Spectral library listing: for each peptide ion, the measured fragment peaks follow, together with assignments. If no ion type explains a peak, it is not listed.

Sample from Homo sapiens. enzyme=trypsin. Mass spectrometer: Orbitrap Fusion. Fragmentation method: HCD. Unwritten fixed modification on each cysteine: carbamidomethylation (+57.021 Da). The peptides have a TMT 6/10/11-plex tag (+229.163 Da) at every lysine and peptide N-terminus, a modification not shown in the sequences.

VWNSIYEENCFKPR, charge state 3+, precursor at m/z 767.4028
102.055 7 imm E
120.080 9 imm F
133.043 6 imm C(cam)
136.076 32 imm Y
159.091 13 imm W
175.119 19 y1
230.170 100 tag ion
255.145 13 y2-NH3
272.171 30 y2
293.113 6 internal YE
301.129 7 internal WN
301.244 34 a1
329.238 46 b1
515.318 12 b2
517.279 8 y6-NH3++
525.789 27 y6++
590.311 31 y7++
612.403 7 y3-NH3
629.361 30 b3
629.432 7 y3
688.397 7 a4
698.385 11 b4-H2O
716.393 47 b4
736.367 14 y9++
759.473 8 y4-NH3
761.398 11 precursor-H2O+++
761.728 47 precursor-NH3+++
776.501 12 y4
792.906 6 y10++
801.482 10 a5
829.477 51 b5
836.422 17 y11++
893.445 25 y12++
936.535 15 y5
977.484 8 y13-H2O++
977.969 6 y13-NH3++
978.474 13 y13-NH3++ iso1
986.483 60 y13++
992.543 19 b6
1015.020 16 b12++
1033.545 10 y6-NH3
1050.575 20 y6
1121.580 15 b7
1162.594 7 y7-NH3
1179.610 17 y7
1250.621 18 b8
1308.661 21 y8
1471.721 35 y9
1671.820 13 y11
Confidence in the match: confident, 99%

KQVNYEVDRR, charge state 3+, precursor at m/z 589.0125
112.087 7 imm R-NH3
158.092 5 y1-NH3
166.113 11 y2++
175.119 53 y1
230.170 28 tag ion
331.219 14 y2
407.783 5 b3++
464.803 6 b4++
580.798 13 y9-H2O++
583.006 73 precursor-H2O+++
583.339 100 precursor-NH3+++
610.856 11 b6++
717.904 35 b8++
787.448 8 b9-NH3++
795.949 28 b9++
1434.791 7 b8
Confidence in the match: probable, 85%

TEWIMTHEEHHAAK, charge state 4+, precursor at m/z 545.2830
104.053 17 imm M
110.071 71 imm H
159.092 16 imm W
181.108 3 internal HA-CO
209.103 7 internal HA
230.170 11 tag ion
239.114 6 internal TH
267.109 6 internal HE
275.126 3 internal HH
328.208 34 y4++
331.218 4 b1
368.156 4 internal THE
370.154 3 internal MTH
376.276 23 y1
378.140 4 internal HEE-H2O
396.151 8 internal HEE
396.542 11 y8+++
396.737 7 y5++
430.224 5 y9+++
432.266 3 a2
447.313 68 y2
460.260 43 b2
473.904 4 y10+++
474.239 5 y10+++ iso1
497.199 4 internal THEE
499.196 3 internal MTHE
516.777 5 y7-H2O++
518.350 79 y3
525.780 16 y7++
533.211 6 internal HEEH
540.782 4 precursor-H2O++++
541.034 6 precursor-H2O++++ iso1
554.262 7 b11+++
555.784 2 b7-H2O++
556.286 2 b7-H2O++ iso1
564.789 3 b7++
577.940 3 b12+++
585.304 2 y8-H2O++
594.310 38 y8++
618.346 10 a3
629.309 15 b8++
635.829 5 y9-H2O++
644.834 51 y9++
646.340 100 b3
655.410 26 y4
684.827 4 b9-H2O++
693.832 34 b9++
701.349 8 y10-H2O++
710.354 49 y10++
731.431 8 a4
753.361 7 b10-H2O++
759.424 54 b4
762.361 31 b10++
766.896 7 y11++
792.469 11 y5
890.465 20 b5
921.509 7 y6
973.504 4 b6-H2O
991.512 13 b6
1050.561 3 y7
1128.571 2 b7
1386.648 5 b9
Confidence in the match: confident, 99%

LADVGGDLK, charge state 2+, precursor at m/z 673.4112
230.170 92 tag ion
315.259 20 a1
343.254 47 b1
376.275 41 y1
386.296 4 a2
414.291 21 b2
489.360 81 y2
529.318 100 b3
600.392 4 a4
604.388 4 y3
628.387 21 b4
661.409 11 y4
664.406 17 precursor-H2O++
685.409 11 b5
718.431 39 y5
742.430 7 b6
817.499 69 y6
857.457 75 b7
932.529 26 y7
970.539 12 b8
1003.561 45 y8
Confidence in the match: confident, 99%

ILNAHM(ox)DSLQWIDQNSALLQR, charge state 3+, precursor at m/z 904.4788
101.071 9 imm Q
110.071 32 imm H
159.091 8 imm W
175.119 48 y1
230.170 41 tag ion
273.119 32 internal NSA
315.258 8 a1
343.254 15 b1
389.743 30 b5++
416.262 12 y3
456.339 11 b2
463.261 14 b6++
520.773 30 b7++
529.346 8 y4
555.283 40 b8-H2O++
564.289 45 b8++
570.380 25 b3
600.384 12 y5
611.826 36 b9-H2O++
620.832 11 b9++
641.418 43 b4
684.861 64 b10++
687.414 14 y6
750.483 10 a5
778.476 23 b5
801.458 23 y7
912.494 14 y8-NH3
929.519 56 y8
1027.519 12 y9-NH3
1044.543 100 y9
1157.628 73 y10
1304.716 8 b10-CH4SO
1343.706 73 y11
1454.744 16 y12-NH3
1471.772 27 y12
1584.855 9 y13
Confidence in the match: confident, 99%